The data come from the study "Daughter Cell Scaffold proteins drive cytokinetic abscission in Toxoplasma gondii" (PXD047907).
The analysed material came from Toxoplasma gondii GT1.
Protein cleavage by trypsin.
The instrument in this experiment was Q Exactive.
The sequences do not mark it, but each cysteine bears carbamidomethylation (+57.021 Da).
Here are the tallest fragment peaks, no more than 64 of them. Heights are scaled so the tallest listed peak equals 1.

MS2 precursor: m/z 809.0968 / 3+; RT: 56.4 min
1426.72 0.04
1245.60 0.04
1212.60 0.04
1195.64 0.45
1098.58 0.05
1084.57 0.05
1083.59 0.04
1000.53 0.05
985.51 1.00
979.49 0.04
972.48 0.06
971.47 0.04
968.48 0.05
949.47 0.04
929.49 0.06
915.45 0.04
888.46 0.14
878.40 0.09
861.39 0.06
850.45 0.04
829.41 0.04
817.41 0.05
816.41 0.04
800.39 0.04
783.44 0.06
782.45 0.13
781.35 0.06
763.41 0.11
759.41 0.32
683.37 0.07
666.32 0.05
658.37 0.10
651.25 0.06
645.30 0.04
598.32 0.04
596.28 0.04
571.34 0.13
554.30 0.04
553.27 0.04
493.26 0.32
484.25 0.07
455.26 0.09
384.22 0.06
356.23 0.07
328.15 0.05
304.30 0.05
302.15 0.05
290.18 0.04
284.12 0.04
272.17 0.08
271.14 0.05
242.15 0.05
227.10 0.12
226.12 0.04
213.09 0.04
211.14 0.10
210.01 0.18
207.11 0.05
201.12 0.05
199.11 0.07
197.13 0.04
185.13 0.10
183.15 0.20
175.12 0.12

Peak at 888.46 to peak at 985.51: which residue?
It works out to 97.05, which fits proline (P) (residue mass 97.05).

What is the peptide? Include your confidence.
* ALAGAALDVFATEPLPETSPLWR - 99%

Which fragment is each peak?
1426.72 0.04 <?>
1245.60 0.04 <?>
1212.60 0.04 <?>
1195.64 0.45 <y10>
1098.58 0.05 <y9>
1084.57 0.05 <?>
1083.59 0.04 <b12-H2O>
1000.53 0.05 <?>
985.51 1.00 <y8>
979.49 0.04 <?>
972.48 0.06 <?>
971.47 0.04 <?>
968.48 0.05 <y8-NH3>
949.47 0.04 <?>
929.49 0.06 <y16++>
915.45 0.04 <?>
888.46 0.14 <y7>
878.40 0.09 <?>
861.39 0.06 <?>
850.45 0.04 <?>
829.41 0.04 <?>
817.41 0.05 <?>
816.41 0.04 <?>
800.39 0.04 <?>
783.44 0.06 <?>
782.45 0.13 <b9>
781.35 0.06 <?>
763.41 0.11 <?>
759.41 0.32 <y6>
683.37 0.07 <b8>
666.32 0.05 <?>
658.37 0.10 <y5>
651.25 0.06 <?>
645.30 0.04 <?>
598.32 0.04 <y10++>
596.28 0.04 <?>
571.34 0.13 <y4>
554.30 0.04 <y4-NH3>
553.27 0.04 <?>
493.26 0.32 <y8++>
484.25 0.07 <y8-H2O++>
455.26 0.09 <b6>
384.22 0.06 <b5>
356.23 0.07 <a5>
328.15 0.05 <internal TEP>
304.30 0.05 <?>
302.15 0.05 <?>
290.18 0.04 <?>
284.12 0.04 <?>
272.17 0.08 <?>
271.14 0.05 <internal AGAA>
242.15 0.05 <internal LAG>
227.10 0.12 <internal EP>
226.12 0.04 <?>
213.09 0.04 <?>
211.14 0.10 <internal PL>
210.01 0.18 <?>
207.11 0.05 <?>
201.12 0.05 <?>
199.11 0.07 <internal EP-CO>
197.13 0.04 <?>
185.13 0.10 <b2>
183.15 0.20 <internal PL-CO>
175.12 0.12 <y1>

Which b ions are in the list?
b2, b5, b6, b8 and b9.

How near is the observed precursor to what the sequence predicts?
A theoretical m/z of 809.0969 puts the error at -0.1 ppm.

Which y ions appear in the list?
y1, y4, y5, y6, y7, y8, y9, y10 and y16.